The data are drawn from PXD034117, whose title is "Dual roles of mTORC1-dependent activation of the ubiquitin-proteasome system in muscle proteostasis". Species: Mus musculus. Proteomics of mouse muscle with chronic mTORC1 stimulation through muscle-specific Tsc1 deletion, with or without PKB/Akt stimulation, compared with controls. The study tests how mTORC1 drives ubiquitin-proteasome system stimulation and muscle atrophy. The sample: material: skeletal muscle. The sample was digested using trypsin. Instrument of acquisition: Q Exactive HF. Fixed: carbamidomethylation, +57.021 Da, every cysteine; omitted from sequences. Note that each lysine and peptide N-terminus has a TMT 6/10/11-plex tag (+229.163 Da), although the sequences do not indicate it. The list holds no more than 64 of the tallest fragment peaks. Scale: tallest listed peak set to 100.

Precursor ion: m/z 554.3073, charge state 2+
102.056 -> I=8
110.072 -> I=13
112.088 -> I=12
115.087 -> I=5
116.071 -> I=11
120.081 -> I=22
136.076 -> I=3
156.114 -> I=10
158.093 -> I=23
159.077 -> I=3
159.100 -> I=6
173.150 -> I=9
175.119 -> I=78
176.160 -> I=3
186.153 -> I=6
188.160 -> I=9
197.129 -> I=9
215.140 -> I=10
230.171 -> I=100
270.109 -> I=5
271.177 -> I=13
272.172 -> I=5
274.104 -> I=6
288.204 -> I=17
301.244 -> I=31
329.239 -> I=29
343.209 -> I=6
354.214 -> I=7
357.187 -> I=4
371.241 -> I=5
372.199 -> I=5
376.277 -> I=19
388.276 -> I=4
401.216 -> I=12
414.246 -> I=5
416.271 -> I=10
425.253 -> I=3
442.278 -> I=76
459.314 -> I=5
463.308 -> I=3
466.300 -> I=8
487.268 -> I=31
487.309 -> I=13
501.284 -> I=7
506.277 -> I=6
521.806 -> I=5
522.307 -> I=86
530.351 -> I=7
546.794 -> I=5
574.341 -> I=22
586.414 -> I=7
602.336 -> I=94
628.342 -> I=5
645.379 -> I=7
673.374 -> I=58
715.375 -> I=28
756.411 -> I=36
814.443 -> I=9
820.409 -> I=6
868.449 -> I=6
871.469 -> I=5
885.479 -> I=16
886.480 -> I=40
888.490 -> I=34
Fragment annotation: 175.119 = y1+ +R, 288.204 = y2+ +L, 506.277 = y4+ +AM(+15.99), 329.239 = b1+ +V, 416.271 = b2+ +S, 487.309 = b3+ +A, 602.336 = b4+ +D, 673.374 = b5+ +A, 820.409 = b6+ +M(+15.99), 158.093 = y1-NH3+, 271.177 = y2-NH3+, 371.241 = y3-CH4SO+, 442.278 = y4-CH4SO+, 628.342 = y6-CH4SO+, 715.375 = y7-CH4SO+, 756.411 = b6-CH4SO+, 301.244 = a1+, 388.276 = a2+, 459.314 = a3+, 574.341 = a4+, 645.379 = a5+, 522.307 = precursor-CH4SO++, 274.104 = SAD internal, 112.088 = imm R-NH3, 230.171 = tag ion
Interpretation: VSADAM(+15.99)LR
Match confidence: almost certain, 99%
Close rivals: n/a
Modifications: oxidation on M6
Chemical formula: C43[13C]4H83N12[15N]O15S
Calculated mass: 1106.5957 Da
Mass error: +3.9 ppm
Share of listed intensity explained: 67%
Bond coverage: 7 of 7
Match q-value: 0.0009
Measured neutral mass: 1106.600 Da
Residues whose order the peaks leave open: none